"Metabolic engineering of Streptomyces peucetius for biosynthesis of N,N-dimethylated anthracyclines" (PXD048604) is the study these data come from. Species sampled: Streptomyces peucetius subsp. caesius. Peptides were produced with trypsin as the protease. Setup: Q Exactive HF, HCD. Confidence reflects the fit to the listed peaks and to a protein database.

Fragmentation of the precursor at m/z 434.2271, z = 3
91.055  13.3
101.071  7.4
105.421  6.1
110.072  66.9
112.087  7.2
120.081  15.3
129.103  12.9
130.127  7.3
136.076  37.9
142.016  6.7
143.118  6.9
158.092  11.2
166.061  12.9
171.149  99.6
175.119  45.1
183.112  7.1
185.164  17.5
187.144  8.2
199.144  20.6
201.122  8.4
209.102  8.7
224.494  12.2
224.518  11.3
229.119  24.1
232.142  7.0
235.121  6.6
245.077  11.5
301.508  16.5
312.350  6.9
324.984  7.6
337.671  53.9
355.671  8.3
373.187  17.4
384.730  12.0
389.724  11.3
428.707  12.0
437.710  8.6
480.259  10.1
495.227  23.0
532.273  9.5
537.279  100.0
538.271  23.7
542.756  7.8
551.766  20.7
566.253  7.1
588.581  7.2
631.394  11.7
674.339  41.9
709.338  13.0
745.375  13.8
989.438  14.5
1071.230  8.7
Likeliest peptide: VVLDEAHGAAYR
Est. probability: 99%
PTMs: none | Molecular formula: C57H89N17O18 | Error: +1.8 ppm | Explained intensity: 69% | Cleavages seen: 8 of 11 | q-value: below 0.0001
Interpreted peaks:
175.12	y1
480.26	y4
537.28	y5
674.34	y6
337.67	y6 2+
745.38	y7
373.19	y7 2+
437.71	y8 2+
989.44	y9
495.23	y9 2+
551.77	y10 2+
199.14	b2
158.09	y1-NH3
428.71	y8-H2O 2+
542.76	y10-H2O 2+
171.15	a2
201.12	int LD-CO
209.10	int AH
229.12	int LD
245.08	int DE
110.07	immonium H
112.09	immonium R-NH3
136.08	immonium Y